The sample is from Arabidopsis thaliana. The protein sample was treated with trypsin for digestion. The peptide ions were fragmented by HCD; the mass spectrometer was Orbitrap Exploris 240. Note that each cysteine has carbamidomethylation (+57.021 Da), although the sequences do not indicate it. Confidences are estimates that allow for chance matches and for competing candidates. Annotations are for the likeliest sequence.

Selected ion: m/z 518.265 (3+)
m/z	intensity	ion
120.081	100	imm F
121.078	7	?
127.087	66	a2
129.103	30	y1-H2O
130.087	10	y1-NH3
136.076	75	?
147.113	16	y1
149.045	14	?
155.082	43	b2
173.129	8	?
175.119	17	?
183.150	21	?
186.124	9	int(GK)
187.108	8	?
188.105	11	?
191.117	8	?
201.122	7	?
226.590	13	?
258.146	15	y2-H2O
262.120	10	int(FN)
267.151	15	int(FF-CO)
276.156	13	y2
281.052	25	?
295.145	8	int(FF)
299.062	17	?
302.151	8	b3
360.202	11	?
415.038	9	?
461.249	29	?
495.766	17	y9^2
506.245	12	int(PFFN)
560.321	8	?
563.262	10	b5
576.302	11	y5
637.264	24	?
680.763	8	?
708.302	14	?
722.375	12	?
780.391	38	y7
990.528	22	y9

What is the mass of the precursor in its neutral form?
Computed: 1551.773 Da. Method: (m/z − 1.00728) × 3.

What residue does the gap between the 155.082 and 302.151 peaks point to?
The distance between the peaks is 147.069, which fits the residue mass of phenylalanine (F), 147.068.

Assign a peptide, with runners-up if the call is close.
1) GPFFNPLGFGKDEK	0.99

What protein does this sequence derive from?
Photosystem I chlorophyll a/b-binding protein 3-1, chloroplastic (LHCA3, Q9SY97), residues 203 to 216.

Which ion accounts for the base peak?
m/z 120.081 corresponds to imm F, i.e. the immonium ion of phenylalanine.

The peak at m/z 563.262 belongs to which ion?
At m/z 563.262 the ion is b5, which denotes the first 5 residues (GPFFN), charge 1+.

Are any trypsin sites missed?
1 left uncut: after K11.